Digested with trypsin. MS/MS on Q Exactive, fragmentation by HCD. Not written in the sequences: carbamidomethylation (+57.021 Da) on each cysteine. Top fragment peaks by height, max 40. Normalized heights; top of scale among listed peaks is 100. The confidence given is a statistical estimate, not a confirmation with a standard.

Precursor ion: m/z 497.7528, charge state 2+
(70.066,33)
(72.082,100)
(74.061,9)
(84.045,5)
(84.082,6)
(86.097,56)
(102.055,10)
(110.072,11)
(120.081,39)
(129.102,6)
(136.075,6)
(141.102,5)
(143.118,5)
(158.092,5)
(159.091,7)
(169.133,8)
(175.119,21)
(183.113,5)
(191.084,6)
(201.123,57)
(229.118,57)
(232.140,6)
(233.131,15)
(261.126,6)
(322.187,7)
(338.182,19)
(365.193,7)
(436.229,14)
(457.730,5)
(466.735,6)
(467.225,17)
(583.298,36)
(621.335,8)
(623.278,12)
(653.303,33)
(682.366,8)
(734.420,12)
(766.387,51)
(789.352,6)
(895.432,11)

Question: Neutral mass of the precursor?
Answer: 993.491 Da, from (m/z − 1.00728) × 2.

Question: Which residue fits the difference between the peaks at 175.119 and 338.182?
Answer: A difference of 163.063 is observed; it matches tyrosine (Y), residue mass 163.063.

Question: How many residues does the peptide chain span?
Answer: Its length is 7 residues.

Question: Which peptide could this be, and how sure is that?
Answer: VELWEYR
P(correct): 0.99

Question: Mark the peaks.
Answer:
ion	m/z
y1	175.119
y2	338.182
y3	467.225
y4	653.303
y5	766.387
y6	895.432
b2	229.118
y1-NH3	158.092
a2	201.123
Imm-V	72.082
Imm-E-H2O	84.045
Imm-L/I	86.097
Imm-E	102.055
Imm-Y	136.075
Imm-W	159.091

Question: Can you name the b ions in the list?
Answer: b2.